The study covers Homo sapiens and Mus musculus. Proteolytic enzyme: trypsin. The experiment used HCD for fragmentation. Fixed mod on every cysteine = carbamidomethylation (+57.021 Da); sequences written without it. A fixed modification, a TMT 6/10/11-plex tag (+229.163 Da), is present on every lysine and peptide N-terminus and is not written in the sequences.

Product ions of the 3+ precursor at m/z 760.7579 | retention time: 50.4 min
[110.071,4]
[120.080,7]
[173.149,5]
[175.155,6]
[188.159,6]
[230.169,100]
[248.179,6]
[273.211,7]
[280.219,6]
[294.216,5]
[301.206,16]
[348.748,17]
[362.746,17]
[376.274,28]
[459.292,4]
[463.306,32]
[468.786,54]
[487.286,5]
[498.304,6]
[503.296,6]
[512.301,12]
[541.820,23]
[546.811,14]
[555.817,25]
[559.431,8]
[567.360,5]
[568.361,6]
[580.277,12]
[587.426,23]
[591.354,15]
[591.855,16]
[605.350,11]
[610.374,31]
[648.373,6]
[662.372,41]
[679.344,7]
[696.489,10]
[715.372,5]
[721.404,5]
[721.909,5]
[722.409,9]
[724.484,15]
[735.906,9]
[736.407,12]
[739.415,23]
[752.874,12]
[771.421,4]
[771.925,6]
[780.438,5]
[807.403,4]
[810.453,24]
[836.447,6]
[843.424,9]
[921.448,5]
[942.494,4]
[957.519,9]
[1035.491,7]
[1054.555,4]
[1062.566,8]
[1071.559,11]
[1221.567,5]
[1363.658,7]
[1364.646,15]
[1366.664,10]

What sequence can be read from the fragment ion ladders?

A precursor at m/z 760.7579 with charge 3+ means a neutral mass of 2279.252 Da.

We read the y series from the C-terminus, starting from water plus a proton (19.018):
y1 376.274: +357.256 = K(+229.16)
y2 463.306: +87.032 = S
y3 610.374: +147.068 = F
y4 739.415: +129.041 = E
y5 810.453: +71.038 = A
y6 957.519: +147.066 = F
y7 1071.559: +114.040 = N
The whole peptide (MH+) lies 1208.70 above the last y ion, matching a stretch of undetermined residues

b-ion series, N-terminus onward, starting at 1.007 (a proton):
b1 587.426: +586.419 = K(+229.16) with the terminal +229.16
b2 724.484: +137.058 = H

The complement of y 1071.559 lies 485.22 from b 724.484: a stretch of undetermined residues

Result: KH[gap 485.22]NFAEFSK, incomplete where a mass is shown.

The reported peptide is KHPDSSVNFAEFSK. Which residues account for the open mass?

485.22 = PDSSV (calculated 485.212)
Calculated mass 2279.252 Da; observed 2279.252 Da.

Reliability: secure, 99%
Peak labels: imm H = 110.071 | imm F = 120.080 | whole tag = 230.169 | b1²⁺ = 294.216 | b2²⁺ = 362.746 | y1 = 376.274 | y2 = 463.306 | b4²⁺ = 468.786 | b5-H2O²⁺ = 503.296 | b5²⁺ = 512.301 | b6-H2O²⁺ = 546.811 | b6²⁺ = 555.817 | a1 = 559.431 | b1 = 587.426 | b7²⁺ = 605.350 | y3 = 610.374 | b8²⁺ = 662.372 | a2 = 696.489 | y4-H2O = 721.404 | b2 = 724.484 | b9²⁺ = 735.906 | b9²⁺ M+1 = 736.407 | y4 = 739.415 | b10²⁺ = 771.421 | b10²⁺ M+1 = 771.925 | y5 = 810.453 | y6 = 957.519 | y7 = 1071.559